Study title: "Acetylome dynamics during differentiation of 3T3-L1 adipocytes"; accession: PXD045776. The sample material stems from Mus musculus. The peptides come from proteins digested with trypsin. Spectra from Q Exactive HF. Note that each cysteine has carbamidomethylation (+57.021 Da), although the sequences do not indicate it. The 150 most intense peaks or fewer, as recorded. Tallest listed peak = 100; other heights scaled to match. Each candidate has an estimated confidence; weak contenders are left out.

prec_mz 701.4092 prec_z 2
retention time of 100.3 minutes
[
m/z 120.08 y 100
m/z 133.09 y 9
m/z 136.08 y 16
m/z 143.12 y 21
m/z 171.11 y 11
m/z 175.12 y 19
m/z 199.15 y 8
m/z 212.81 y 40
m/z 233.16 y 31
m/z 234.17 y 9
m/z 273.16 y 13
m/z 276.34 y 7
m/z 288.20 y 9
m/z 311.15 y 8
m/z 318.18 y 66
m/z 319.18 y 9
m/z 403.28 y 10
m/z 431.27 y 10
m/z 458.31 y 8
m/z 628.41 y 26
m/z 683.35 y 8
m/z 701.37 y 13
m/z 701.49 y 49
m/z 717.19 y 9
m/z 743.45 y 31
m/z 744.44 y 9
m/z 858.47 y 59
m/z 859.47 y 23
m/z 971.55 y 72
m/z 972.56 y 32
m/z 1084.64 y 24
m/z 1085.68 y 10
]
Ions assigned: 175.12 y1 | 288.20 y2 | 458.31 y4 | 628.41 y5 | 743.45 y6 | 858.47 y7 | 971.55 y8 | 1084.64 y9 | 171.11 b2 | 318.18 b3 | 431.27 b4 | 143.12 a2 | 403.28 a4 | 120.08 immonium F | 319.18 b3 M+1 | 859.47 y7 M+1
Peptide: GLFIIDDK(ac)GILR [0.99]
PTMs: acetylation on K8 | Chemical formula: C65H108N16O18 | Error: +0.8 ppm | Cleavages seen: 9 of 11 | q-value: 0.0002 | From protein: Peroxiredoxin-1 (Prdx1, P35700) | Residues: 129-140